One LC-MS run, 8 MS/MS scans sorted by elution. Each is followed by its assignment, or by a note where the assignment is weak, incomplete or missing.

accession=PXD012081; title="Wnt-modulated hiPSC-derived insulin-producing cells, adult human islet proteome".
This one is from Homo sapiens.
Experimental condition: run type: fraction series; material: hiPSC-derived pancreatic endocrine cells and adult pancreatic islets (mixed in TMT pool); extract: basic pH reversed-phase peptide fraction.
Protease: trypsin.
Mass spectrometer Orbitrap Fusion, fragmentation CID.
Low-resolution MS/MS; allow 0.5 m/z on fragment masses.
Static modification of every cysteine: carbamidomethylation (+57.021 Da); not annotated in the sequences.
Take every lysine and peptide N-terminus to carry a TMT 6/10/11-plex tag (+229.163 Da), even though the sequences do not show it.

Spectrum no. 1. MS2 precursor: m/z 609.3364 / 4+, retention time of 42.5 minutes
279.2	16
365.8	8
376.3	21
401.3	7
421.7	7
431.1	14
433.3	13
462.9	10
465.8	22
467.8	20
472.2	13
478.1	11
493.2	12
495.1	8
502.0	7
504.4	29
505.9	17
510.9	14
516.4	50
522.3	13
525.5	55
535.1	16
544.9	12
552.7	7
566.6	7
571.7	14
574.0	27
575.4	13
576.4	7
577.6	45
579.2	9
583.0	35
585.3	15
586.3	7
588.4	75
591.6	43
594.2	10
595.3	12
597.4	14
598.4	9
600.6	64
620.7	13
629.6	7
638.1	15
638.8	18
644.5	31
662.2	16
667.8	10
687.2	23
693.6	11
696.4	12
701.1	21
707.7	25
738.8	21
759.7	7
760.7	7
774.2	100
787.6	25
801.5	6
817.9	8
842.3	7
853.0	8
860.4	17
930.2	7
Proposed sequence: AHYEAEIKN[Deamidated]SQEAQK
Probability correct: 60%
Other candidates: AHYEAEIKNSQ[Deamidated]EAQK, probability 30%
The fragments leave the site open.
Organism: Homo sapiens; Measured neutral mass: 2433.316 Da
Interpreted peaks (top candidate):
279.2	16	?
365.8	8	b4++
376.3	21	y1
401.3	7	b5++
421.7	7	?
431.1	14	?
433.3	13	?
462.9	10	?
465.8	22	b6++
467.8	20	?
472.2	13	?
478.1	11	?
493.2	12	?
495.1	8	?
502.0	7	?
504.4	29	y2
505.9	17	?
510.9	14	?
516.4	50	?
522.3	13	b7++
525.5	55	?
535.1	16	?
544.9	12	?
552.7	7	?
566.6	7	?
571.7	14	?
574.0	27	?
575.4	13	y3
576.4	7	?
577.6	45	b11+++
579.2	9	?
583.0	35	?
585.3	15	?
586.3	7	?
588.4	75	?
591.6	43	?
594.2	10	?
595.3	12	?
597.4	14	?
598.4	9	?
600.6	64	?
620.7	13	?
629.6	7	?
638.1	15	?
638.8	18	?
644.5	31	b13+++
662.2	16	?
667.8	10	?
687.2	23	?
693.6	11	?
696.4	12	y8++
701.1	21	b8++
707.7	25	?
738.8	21	?
759.7	7	?
760.7	7	?
774.2	100	?
787.6	25	?
801.5	6	b5
817.9	8	?
842.3	7	?
853.0	8	y11++
860.4	17	?
930.2	7	?

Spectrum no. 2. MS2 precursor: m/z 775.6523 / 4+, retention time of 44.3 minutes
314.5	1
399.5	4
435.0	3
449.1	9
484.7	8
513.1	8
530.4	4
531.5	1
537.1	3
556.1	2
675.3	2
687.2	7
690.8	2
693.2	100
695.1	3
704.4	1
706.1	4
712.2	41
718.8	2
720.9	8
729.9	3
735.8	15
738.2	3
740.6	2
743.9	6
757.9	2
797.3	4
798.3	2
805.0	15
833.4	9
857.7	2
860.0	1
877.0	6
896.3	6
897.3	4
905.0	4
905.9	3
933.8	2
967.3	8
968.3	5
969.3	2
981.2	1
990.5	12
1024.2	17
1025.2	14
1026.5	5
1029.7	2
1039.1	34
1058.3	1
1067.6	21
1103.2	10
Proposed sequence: GEGGPP[Oxidation]GVAGPP[Oxidation]GGSGP[Oxidation]AGPP[Oxidation]GPQGVKGER
Probability correct: 15%
Other candidates: GEGGPP[Oxidation]GVAGPP[Oxidation]GGSGPAGP[Oxidation]P[Oxidation]GPQGVKGER, probability 5%; GEGGPP[Oxidation]GVAGPP[Oxidation]GGSGPAGPP[Oxidation]GP[Oxidation]QGVKGER, probability 5%
The fragments leave the site open.
Measured neutral mass: 3098.580 Da
Interpreted peaks (top candidate):
314.5	1	?
399.5	4	?
435.0	3	?
449.1	9	b8++
484.7	8	?
513.1	8	?
530.4	4	?
531.5	1	?
537.1	3	?
556.1	2	?
675.3	2	?
687.2	7	?
690.8	2	?
693.2	100	y20+++
695.1	3	?
704.4	1	?
706.1	4	?
712.2	41	?
718.8	2	?
720.9	8	?
729.9	3	?
735.8	15	?
738.2	3	?
740.6	2	?
743.9	6	?
757.9	2	?
797.3	4	b7
798.3	2	b7 isotope
805.0	15	?
833.4	9	y15++
857.7	2	?
860.0	1	?
877.0	6	?
896.3	6	b8
897.3	4	b8 isotope
905.0	4	y17++
905.9	3	?
933.8	2	?
967.3	8	b9
968.3	5	b9 isotope
969.3	2	?
981.2	1	?
990.5	12	?
1024.2	17	b10
1025.2	14	b10 isotope
1026.5	5	?
1029.7	2	?
1039.1	34	?
1058.3	1	?
1067.6	21	?
1103.2	10	?

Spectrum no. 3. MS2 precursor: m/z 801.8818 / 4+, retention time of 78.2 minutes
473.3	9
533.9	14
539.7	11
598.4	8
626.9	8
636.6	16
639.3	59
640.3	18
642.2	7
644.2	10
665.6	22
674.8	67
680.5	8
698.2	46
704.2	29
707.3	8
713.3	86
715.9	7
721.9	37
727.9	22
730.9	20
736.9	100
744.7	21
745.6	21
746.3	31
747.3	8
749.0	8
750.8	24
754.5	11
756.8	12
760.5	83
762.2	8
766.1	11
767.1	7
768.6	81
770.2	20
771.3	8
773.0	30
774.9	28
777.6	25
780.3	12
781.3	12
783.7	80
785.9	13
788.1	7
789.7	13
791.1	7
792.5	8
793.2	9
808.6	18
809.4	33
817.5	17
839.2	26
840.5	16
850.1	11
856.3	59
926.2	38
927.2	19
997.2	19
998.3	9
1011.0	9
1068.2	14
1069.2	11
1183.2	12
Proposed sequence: EKTATCHSSSS[Phospho]PPIDAASAEPYGFR
Probability correct: 70%
Other candidates: EKTATCHSSS[Phospho]SPPIDAASAEPYGFR, probability 10%
The fragments leave the site open.
Measured neutral mass: 3203.498 Da
Interpreted peaks (top candidate):
473.3	9	?
533.9	14	?
539.7	11	?
598.4	8	?
626.9	8	?
636.6	16	?
639.3	59	y5
640.3	18	y5 isotope
642.2	7	b14-H3PO4+++
644.2	10	?
665.6	22	?
674.8	67	b14+++
680.5	8	?
698.2	46	?
704.2	29	?
707.3	8	?
713.3	86	b15+++
715.9	7	?
721.9	37	?
727.9	22	?
730.9	20	?
736.9	100	b16+++ or y14-H2O++
744.7	21	?
745.6	21	?
746.3	31	y14++
747.3	8	?
749.0	8	?
750.8	24	?
754.5	11	?
756.8	12	?
760.5	83	b17+++
762.2	8	?
766.1	11	?
767.1	7	?
768.6	81	?
770.2	20	?
771.3	8	?
773.0	30	?
774.9	28	?
777.6	25	precursor-H3PO4++++
780.3	12	?
781.3	12	?
783.7	80	?
785.9	13	?
788.1	7	?
789.7	13	?
791.1	7	?
792.5	8	?
793.2	9	?
808.6	18	?
809.4	33	?
817.5	17	b3
839.2	26	y7
840.5	16	?
850.1	11	?
856.3	59	b20+++
926.2	38	y8
927.2	19	y8 isotope
997.2	19	y9
998.3	9	y9 isotope
1011.0	9	?
1068.2	14	y10
1069.2	11	?
1183.2	12	y11 or b18++

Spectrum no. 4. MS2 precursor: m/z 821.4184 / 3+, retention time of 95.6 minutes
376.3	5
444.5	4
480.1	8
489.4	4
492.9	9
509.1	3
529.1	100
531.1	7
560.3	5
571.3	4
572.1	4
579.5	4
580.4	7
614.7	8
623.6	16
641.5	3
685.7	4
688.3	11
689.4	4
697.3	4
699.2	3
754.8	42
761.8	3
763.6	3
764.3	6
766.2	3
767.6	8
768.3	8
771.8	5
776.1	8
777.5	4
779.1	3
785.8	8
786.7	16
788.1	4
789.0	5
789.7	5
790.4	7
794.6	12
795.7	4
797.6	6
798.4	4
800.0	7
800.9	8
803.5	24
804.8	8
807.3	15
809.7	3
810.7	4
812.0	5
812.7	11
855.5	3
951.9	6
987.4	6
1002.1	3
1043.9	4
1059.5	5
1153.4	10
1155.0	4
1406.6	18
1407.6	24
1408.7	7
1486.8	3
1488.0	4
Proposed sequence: DNTRPGAN[Deamidated]SPEMWSEAIK
Probability correct: 75%
Other candidates: DN[Deamidated]TRPGANSPEMWSEAIK, probability 20%
The fragments leave the site open.
Organism: Homo sapiens; Measured neutral mass: 2461.233 Da
Interpreted peaks (top candidate):
376.3	5	y1
444.5	4	?
480.1	8	?
489.4	4	y2
492.9	9	?
509.1	3	?
529.1	100	b8++
531.1	7	?
560.3	5	?
571.3	4	?
572.1	4	?
579.5	4	?
580.4	7	?
614.7	8	?
623.6	16	?
641.5	3	?
685.7	4	?
688.3	11	a4
689.4	4	?
697.3	4	?
699.2	3	?
754.8	42	?
761.8	3	?
763.6	3	?
764.3	6	?
766.2	3	?
767.6	8	?
768.3	8	?
771.8	5	?
776.1	8	?
777.5	4	?
779.1	3	?
785.8	8	?
786.7	16	?
788.1	4	?
789.0	5	?
789.7	5	?
790.4	7	?
794.6	12	?
795.7	4	?
797.6	6	?
798.4	4	?
800.0	7	?
800.9	8	?
803.5	24	?
804.8	8	?
807.3	15	?
809.7	3	?
810.7	4	?
812.0	5	?
812.7	11	?
855.5	3	?
951.9	6	?
987.4	6	b16++
1002.1	3	?
1043.9	4	?
1059.5	5	y17++
1153.4	10	?
1155.0	4	?
1406.6	18	y10
1407.6	24	?
1408.7	7	?
1486.8	3	?
1488.0	4	?

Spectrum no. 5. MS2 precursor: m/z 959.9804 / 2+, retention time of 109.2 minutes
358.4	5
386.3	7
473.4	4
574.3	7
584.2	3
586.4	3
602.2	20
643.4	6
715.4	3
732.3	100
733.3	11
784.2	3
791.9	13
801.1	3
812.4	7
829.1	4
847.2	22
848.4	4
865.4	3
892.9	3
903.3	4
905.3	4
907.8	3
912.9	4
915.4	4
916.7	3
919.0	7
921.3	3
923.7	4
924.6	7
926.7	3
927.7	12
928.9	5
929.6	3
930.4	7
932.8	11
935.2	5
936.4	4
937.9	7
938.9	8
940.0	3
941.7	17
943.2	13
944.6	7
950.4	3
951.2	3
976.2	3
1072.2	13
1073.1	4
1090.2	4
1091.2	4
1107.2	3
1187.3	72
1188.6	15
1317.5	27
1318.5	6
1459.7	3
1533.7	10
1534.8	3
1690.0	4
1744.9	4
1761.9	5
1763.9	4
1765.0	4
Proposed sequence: GVSEPLMEN[Deamidated]GSGAWVR
Probability correct: 98%
Cleavages seen: 9 of 15; Organism: Homo sapiens; Measured neutral mass: 1917.946 Da
Interpreted peaks:
358.4	5	?
386.3	7	b2
473.4	4	b3
574.3	7	a4
584.2	3	b4-H2O
586.4	3	?
602.2	20	b4
643.4	6	?
715.4	3	?
732.3	100	y7
733.3	11	y7 isotope
784.2	3	?
791.9	13	?
801.1	3	?
812.4	7	b6
829.1	4	?
847.2	22	y8
848.4	4	y8 isotope
865.4	3	?
892.9	3	?
903.3	4	?
905.3	4	?
907.8	3	?
912.9	4	?
915.4	4	a7
916.7	3	?
919.0	7	?
921.3	3	?
923.7	4	?
924.6	7	?
926.7	3	?
927.7	12	?
928.9	5	?
929.6	3	?
930.4	7	?
932.8	11	?
935.2	5	?
936.4	4	?
937.9	7	?
938.9	8	?
940.0	3	?
941.7	17	?
943.2	13	b7
944.6	7	?
950.4	3	?
951.2	3	?
976.2	3	?
1072.2	13	?
1073.1	4	?
1090.2	4	?
1091.2	4	?
1107.2	3	?
1187.3	72	b9
1188.6	15	?
1317.5	27	y12
1318.5	6	y12 isotope
1459.7	3	b13
1533.7	10	y14
1534.8	3	y14 isotope
1690.0	4	?
1744.9	4	b15
1761.9	5	?
1763.9	4	?
1765.0	4	?

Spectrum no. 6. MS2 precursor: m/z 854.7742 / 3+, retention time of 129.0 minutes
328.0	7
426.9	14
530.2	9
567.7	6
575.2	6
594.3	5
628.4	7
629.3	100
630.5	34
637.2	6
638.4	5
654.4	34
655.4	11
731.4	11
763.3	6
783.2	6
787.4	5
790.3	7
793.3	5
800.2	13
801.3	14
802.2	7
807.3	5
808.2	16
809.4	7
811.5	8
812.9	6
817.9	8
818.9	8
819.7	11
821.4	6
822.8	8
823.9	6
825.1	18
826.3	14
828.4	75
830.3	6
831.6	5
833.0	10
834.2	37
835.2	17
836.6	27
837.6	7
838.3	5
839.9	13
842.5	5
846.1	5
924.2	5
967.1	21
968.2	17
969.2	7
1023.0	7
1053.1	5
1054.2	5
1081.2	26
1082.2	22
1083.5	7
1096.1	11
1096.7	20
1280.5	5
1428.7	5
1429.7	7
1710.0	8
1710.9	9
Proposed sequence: no reliable match
Measured neutral mass: 2561.301 Da

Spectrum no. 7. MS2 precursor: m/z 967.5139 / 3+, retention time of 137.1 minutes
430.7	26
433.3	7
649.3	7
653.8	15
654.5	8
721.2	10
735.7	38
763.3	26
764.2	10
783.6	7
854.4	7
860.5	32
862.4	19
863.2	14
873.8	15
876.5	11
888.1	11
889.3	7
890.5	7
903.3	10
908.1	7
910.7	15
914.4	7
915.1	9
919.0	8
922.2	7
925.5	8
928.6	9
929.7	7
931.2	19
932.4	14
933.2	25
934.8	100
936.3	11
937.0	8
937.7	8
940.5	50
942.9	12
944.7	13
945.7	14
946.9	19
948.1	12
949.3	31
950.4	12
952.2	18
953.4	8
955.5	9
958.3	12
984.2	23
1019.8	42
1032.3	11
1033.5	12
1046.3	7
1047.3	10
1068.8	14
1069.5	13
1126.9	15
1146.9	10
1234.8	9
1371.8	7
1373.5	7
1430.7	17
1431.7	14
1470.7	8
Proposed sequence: GTKN[Deamidated]GQFNYPWDVAVNSEGK via the M+1 peak
Probability correct: 90%
Cleavages seen: 10 of 19; Organism: Homo sapiens; Measured neutral mass: 2899.520 Da (M+1 peak)
Interpreted peaks:
430.7	26	b4++
433.3	7	y2
649.3	7	y4
653.8	15	b8++
654.5	8	?
721.2	10	?
735.7	38	b9++
763.3	26	y5
764.2	10	y5 isotope
783.6	7	?
854.4	7	y13++
860.5	32	b4
862.4	19	y6
863.2	14	y6 isotope
873.8	15	?
876.5	11	?
888.1	11	?
889.3	7	?
890.5	7	?
903.3	10	?
908.1	7	?
910.7	15	?
914.4	7	?
915.1	9	?
919.0	8	y14-H2O++
922.2	7	?
925.5	8	b12-H2O++
928.6	9	?
929.7	7	?
931.2	19	?
932.4	14	?
933.2	25	y7
934.8	100	b12++
936.3	11	?
937.0	8	?
937.7	8	?
940.5	50	?
942.9	12	?
944.7	13	?
945.7	14	?
946.9	19	?
948.1	12	?
949.3	31	?
950.4	12	?
952.2	18	?
953.4	8	?
955.5	9	?
958.3	12	?
984.2	23	b13++
1019.8	42	b14++
1032.3	11	y8
1033.5	12	?
1046.3	7	?
1047.3	10	?
1068.8	14	?
1069.5	13	?
1126.9	15	?
1146.9	10	?
1234.8	9	?
1371.8	7	?
1373.5	7	?
1430.7	17	y11
1431.7	14	y11 isotope
1470.7	8	?

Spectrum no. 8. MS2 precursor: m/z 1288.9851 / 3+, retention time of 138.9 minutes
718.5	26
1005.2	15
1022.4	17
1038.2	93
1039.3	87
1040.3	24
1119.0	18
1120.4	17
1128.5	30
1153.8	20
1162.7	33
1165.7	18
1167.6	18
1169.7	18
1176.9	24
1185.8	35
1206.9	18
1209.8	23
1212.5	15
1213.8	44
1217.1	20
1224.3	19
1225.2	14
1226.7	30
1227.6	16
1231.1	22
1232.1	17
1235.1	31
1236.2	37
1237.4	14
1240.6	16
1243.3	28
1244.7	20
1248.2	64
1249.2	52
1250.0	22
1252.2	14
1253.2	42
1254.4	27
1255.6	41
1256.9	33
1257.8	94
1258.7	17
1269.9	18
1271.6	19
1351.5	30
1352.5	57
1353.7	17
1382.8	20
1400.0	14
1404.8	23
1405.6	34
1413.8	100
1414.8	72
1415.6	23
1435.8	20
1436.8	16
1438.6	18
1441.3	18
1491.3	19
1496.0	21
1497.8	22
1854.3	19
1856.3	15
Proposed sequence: TYEQIKVDENENCSSLGSPSEPPQTLDLVR via the M+1 peak
Probability correct: 90%
Cleavages seen: 6 of 29; Organism: Homo sapiens; Measured neutral mass: 3863.933 Da (M+1 peak)
Interpreted peaks:
718.5	26	b8++
1005.2	15	?
1022.4	17	?
1038.2	93	y9
1039.3	87	?
1040.3	24	?
1119.0	18	?
1120.4	17	?
1128.5	30	b15++
1153.8	20	?
1162.7	33	?
1165.7	18	?
1167.6	18	y10
1169.7	18	?
1176.9	24	?
1185.8	35	?
1206.9	18	?
1209.8	23	?
1212.5	15	?
1213.8	44	b17++
1217.1	20	?
1224.3	19	?
1225.2	14	?
1226.7	30	?
1227.6	16	?
1231.1	22	?
1232.1	17	?
1235.1	31	?
1236.2	37	?
1237.4	14	?
1240.6	16	?
1243.3	28	?
1244.7	20	?
1248.2	64	?
1249.2	52	?
1250.0	22	?
1252.2	14	?
1253.2	42	?
1254.4	27	?
1255.6	41	?
1256.9	33	b18++
1257.8	94	?
1258.7	17	?
1269.9	18	?
1271.6	19	?
1351.5	30	y12
1352.5	57	?
1353.7	17	?
1382.8	20	?
1400.0	14	?
1404.8	23	?
1405.6	34	?
1413.8	100	b21++
1414.8	72	?
1415.6	23	?
1435.8	20	?
1436.8	16	?
1438.6	18	y13
1441.3	18	?
1491.3	19	?
1496.0	21	?
1497.8	22	?
1854.3	19	?
1856.3	15	?